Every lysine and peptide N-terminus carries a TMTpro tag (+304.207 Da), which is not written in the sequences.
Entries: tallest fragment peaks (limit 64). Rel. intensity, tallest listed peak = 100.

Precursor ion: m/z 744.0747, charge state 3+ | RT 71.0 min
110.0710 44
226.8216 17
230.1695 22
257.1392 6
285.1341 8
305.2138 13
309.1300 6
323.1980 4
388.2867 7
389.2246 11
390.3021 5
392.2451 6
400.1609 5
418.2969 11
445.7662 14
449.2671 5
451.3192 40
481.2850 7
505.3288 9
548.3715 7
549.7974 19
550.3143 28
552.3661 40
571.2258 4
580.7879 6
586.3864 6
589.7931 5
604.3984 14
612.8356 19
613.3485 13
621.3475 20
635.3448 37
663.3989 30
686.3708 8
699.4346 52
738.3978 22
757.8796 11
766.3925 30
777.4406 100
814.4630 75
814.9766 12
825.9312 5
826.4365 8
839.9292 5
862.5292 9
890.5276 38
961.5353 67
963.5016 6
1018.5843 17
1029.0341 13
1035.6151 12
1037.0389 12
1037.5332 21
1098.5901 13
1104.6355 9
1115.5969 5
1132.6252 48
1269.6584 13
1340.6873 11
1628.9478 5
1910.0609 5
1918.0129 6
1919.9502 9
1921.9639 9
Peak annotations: 451.3192 is y1 +K | 552.3661 is y2 +T | 699.4346 is y3 +F | 814.4630 is y4 +D | 961.5353 is y5 +F | 1098.5901 is y6 +H | 549.7974 is y6 2+ | 1269.6584 is y8 +GN | 1340.6873 is y9 +A | 392.2451 is b1 +S | 449.2671 is b2 +G | 550.3143 is b3 +T | 663.3989 is b4 +L | 777.4406 is b5 +N | 890.5276 is b6 +I | 1018.5843 is b8 +AG | 1132.6252 is b9 +N | 635.3448 is b10 2+ +H | 766.3925 is b12 2+ +FD | 839.9292 is b13 2+ +F | 1115.5969 is b9-NH3 | 757.8796 is b12-NH3 2+ | 862.5292 is a6 | 1104.6355 is a9 | 738.3978 is parent-NH3 3+ | 257.1392 is HF-CO internal | 285.1341 is HF internal | 309.1300 is GNH internal | 400.1609 is HFD internal | 110.0710 is imm H | 305.2138 is cleaved tag
Top candidate: SGTLNIAGNHFDFTK [0.99]
Chemical formula: C88[13C]14H158N22[15N]4O29 | Theoretical neutral mass: 2229.2039 Da | Bond coverage: 14 of 14 | Observed mass: 2229.202 Da | Order not fixed by the main ion series: none

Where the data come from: Proteolysis: trypsin. Acquisition instrument: Orbitrap Fusion Lumos.